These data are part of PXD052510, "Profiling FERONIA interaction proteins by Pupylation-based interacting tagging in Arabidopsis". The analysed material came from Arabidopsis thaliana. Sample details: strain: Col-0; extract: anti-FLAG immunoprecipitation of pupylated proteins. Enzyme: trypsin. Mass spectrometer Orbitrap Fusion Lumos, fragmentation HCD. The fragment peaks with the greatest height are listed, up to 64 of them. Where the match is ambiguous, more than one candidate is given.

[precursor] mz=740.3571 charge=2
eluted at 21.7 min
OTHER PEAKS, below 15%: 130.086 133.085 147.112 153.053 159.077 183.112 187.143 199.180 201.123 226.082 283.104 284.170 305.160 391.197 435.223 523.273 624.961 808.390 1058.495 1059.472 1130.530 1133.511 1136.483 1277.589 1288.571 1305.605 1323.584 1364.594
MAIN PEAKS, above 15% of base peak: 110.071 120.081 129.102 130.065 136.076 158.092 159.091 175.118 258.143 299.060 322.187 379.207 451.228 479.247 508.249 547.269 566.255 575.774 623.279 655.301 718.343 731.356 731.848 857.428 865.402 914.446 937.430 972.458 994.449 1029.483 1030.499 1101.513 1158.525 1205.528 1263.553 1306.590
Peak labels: 175.118 -> y1+ +R, 322.187 -> y2+ +F, 451.228 -> y3+ +E, 623.279 -> y4+ +D[Carbamidomethyl], 865.402 -> y6+ +LE, 994.449 -> y7+ +E, 575.774 -> y8++ +R, 201.123 -> b2+ +VT, 857.428 -> b7+, 1029.483 -> b8+ +D[Carbamidomethyl], 1158.525 -> b9+ +E, 1305.605 -> b10+ +F, 158.092 -> y1-NH3+, 305.160 -> y2-NH3+, 1133.511 -> y8-NH3+, 183.112 -> b2-H2O+, 1288.571 -> b10-NH3+, 1130.530 -> a9+, 731.356 -> p-H2O++, 731.848 -> p-NH3++, 120.081 -> imm(F)
Match: VTERELED[Carbamidomethyl]EFR
P(correct): 0.20
Could also be: VTERELE[Carbamidomethyl]DEFR 0.15; VTERE[Carbamidomethyl]LEDEFR 0.15; VTERELEDE[Carbamidomethyl]FR 0.10
Same sequence; the site is what is uncertain.
Measured neutral mass: 1478.700 Da